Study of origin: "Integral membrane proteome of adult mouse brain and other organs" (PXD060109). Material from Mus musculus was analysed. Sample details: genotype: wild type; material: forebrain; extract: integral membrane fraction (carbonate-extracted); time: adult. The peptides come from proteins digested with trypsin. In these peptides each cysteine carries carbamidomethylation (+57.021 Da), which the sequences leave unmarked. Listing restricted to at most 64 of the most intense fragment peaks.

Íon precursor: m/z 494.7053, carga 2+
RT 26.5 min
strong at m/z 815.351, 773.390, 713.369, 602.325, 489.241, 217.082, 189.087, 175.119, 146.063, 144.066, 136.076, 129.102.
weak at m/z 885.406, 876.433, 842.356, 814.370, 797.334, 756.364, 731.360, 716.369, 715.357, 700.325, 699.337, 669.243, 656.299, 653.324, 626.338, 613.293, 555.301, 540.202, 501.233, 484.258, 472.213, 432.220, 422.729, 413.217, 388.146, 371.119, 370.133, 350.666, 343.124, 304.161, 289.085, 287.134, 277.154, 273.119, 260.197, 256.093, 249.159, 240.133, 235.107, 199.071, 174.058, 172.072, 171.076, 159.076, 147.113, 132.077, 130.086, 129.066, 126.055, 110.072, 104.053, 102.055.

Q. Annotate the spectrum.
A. Imm-E at 102.055; Imm-M at 104.053; Imm-H at 110.072; y1-18 at 129.102; y1-17 at 130.086; a1 at 146.063; y1 at 147.113; b1 at 174.058; b2 at 289.085; y6^2 at 350.666; y3 at 413.217; y5 at 613.293; y6 at 700.325; y7-18 at 797.334; y7 at 815.351

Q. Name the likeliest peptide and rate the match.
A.
1. [Acetyl]-MDSEAHEK, high
Looks chimeric with: DTGNIGQER (2+), giving y1 at 175.119; b2 at 217.082; y2 at 304.161; b4 at 388.146; y3 at 432.220; y4 at 489.241; b5 at 501.233; y5 at 602.325; y6 at 716.369; y7 at 773.390